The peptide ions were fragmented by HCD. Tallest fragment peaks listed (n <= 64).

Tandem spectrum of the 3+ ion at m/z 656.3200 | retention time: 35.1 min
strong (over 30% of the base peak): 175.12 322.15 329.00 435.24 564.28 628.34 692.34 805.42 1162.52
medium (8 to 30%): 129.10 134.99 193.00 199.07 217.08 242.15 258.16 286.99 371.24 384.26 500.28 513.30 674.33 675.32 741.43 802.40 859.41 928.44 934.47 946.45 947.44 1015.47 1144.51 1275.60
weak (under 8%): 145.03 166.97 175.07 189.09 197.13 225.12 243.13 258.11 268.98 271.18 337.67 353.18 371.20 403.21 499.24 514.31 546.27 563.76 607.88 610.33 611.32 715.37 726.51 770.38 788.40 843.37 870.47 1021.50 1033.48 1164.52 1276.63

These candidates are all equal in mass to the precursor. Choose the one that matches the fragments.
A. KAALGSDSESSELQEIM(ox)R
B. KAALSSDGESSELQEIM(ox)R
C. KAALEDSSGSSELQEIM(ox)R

Candidate C. Series b and y, matched ions: 16 for A, 16 for B and 19 for C.

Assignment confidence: 0.99
What each peak is:
m/z 175.12: y1
m/z 322.15: y2
m/z 435.24: y3
m/z 564.28: y4
m/z 692.34: y5
m/z 805.42: y6
m/z 403.21: y6++
m/z 934.47: y7
m/z 1021.50: y8
m/z 271.18: b3
m/z 384.26: b4
m/z 513.30: b5
m/z 715.37: b7
m/z 802.40: b8
m/z 859.41: b9
m/z 946.45: b10
m/z 1033.48: b11
m/z 1162.52: b12
m/z 1275.60: b13
m/z 258.16: y2-CH4SO
m/z 371.24: y3-CH4SO
m/z 500.28: y4-CH4SO
m/z 546.27: y4-H2O
m/z 628.34: y5-CH4SO
m/z 674.33: y5-H2O
m/z 675.32: y5-NH3
m/z 337.67: y5-H2O++
m/z 788.40: y6-NH3
m/z 870.47: y7-CH4SO
m/z 928.44: b10-H2O
m/z 1015.47: b11-H2O
m/z 1144.51: b12-H2O
m/z 175.07: SS internal
m/z 189.09: SE-CO internal
m/z 199.07: SE-H2O internal
m/z 217.08: SE internal
m/z 225.12: LE-H2O internal
m/z 242.15: LQ internal
m/z 243.13: LE internal
m/z 258.11: QE internal